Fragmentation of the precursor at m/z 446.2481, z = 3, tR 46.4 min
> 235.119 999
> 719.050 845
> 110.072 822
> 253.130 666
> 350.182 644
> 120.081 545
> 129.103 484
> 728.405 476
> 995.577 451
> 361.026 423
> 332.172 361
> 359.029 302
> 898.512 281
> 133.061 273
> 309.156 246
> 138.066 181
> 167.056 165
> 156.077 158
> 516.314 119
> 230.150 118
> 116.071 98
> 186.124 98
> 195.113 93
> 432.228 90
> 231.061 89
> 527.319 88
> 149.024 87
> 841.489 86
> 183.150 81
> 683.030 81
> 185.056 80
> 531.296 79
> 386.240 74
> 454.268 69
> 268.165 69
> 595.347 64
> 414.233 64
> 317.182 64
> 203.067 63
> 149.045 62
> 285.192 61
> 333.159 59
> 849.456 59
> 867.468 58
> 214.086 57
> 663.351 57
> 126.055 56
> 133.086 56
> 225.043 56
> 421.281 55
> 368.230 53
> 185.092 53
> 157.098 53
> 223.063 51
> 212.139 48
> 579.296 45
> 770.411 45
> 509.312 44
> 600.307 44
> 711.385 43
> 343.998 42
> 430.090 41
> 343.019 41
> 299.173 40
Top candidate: TKSPLFM[Oxidation]GKVVN 0.99
Modifications: oxidation on M7
Chemical formula: C60H101N15O17S
Explained intensity: 14%
Bond coverage: 7 of 11
Source protein: Alpha-1-antitrypsin (SERPINA1, P01009)
Location: 403-414
Order not fixed by the main ion series: T1-K2, G8-V11
Ion assignments: 120.081 (imm(F)); 133.061 (y1); 212.139 (b2-H2O); 230.150 (b2); 299.173 (b3-H2O); 317.182 (b3); 386.240 (a4); 414.233 (b4); 509.312 (b5-H2O); 516.314 (y5); 527.319 (b5); 663.351 (y6)

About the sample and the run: The sample was prepared from Homo sapiens. Experimental condition: material: tooth enamel (archaeological remains). Undigested sample; no protease applied. Acquired on Q Exactive.